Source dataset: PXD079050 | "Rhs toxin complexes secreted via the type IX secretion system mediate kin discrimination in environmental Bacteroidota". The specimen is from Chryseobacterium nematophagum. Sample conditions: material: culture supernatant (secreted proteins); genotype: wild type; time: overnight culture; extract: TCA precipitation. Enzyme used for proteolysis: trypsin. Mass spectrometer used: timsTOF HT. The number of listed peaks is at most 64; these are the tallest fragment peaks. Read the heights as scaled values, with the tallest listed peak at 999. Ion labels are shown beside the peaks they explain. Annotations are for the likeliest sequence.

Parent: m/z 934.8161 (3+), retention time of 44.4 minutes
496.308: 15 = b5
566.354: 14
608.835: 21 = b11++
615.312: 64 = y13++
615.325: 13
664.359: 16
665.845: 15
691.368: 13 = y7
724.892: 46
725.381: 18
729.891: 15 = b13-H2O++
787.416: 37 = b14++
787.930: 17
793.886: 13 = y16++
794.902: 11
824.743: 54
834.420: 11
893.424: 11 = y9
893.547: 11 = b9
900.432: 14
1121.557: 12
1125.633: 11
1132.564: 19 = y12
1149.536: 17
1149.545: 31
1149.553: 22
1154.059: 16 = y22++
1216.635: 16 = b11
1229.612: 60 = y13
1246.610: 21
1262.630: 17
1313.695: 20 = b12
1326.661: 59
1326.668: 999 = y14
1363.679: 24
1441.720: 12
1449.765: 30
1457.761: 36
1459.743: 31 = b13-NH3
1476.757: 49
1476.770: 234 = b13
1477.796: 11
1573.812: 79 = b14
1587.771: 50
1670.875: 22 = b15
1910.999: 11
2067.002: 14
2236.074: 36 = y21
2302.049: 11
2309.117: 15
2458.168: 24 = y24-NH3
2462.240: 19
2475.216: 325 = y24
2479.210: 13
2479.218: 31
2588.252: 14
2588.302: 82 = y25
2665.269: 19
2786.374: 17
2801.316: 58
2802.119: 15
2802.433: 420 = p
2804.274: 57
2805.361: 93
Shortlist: {"LTLPAAGLRYC[Carbamidomethyl]PYPPPAASDTGSLSAR": "fairly confident"}
Modified residues: carbamidomethylation on C11
Formula: C124H196N34O38S
Share of listed intensity explained: 72%
Protein: Uncharacterized protein (D1632_15980, A0A3M7L8X8)
Location: 596-622
Protein's organism: Chryseobacterium nematophagum
Observed mass: 2801.426 Da